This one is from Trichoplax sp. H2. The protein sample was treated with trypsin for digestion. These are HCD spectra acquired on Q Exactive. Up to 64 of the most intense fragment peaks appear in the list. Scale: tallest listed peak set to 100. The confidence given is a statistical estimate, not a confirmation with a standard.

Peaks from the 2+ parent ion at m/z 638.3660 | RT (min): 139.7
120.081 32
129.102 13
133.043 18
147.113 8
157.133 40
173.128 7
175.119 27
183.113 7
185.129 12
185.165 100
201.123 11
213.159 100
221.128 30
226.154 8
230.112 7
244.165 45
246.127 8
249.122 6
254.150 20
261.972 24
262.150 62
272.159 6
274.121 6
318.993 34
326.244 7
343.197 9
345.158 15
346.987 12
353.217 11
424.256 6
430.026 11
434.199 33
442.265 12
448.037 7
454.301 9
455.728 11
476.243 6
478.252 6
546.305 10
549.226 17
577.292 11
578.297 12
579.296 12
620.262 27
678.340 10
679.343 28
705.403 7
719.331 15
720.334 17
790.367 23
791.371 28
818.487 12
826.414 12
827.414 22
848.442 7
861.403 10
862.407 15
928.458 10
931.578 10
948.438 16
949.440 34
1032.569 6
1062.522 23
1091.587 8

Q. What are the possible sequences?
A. AIC[+57.0215]LLNHPIPK (prob. 0.99)

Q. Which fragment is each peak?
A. 244.165 y_2, 157.133 a_2, 133.043 C(cam) immonium, 345.158 b_3, 129.102 y_1-H2O, 818.487 y_7, 185.129 b_2, 546.305 y_9++, 931.578 y_8, 454.301 y_4, 226.154 y_2-H2O, 147.113 y_1, 705.403 y_6, 1032.569 b_9

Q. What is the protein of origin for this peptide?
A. Rab GDP dissociation inhibitor (TRIADDRAFT_35792, B3RUT3, Trichoplax adhaerens), residues 299 to 309.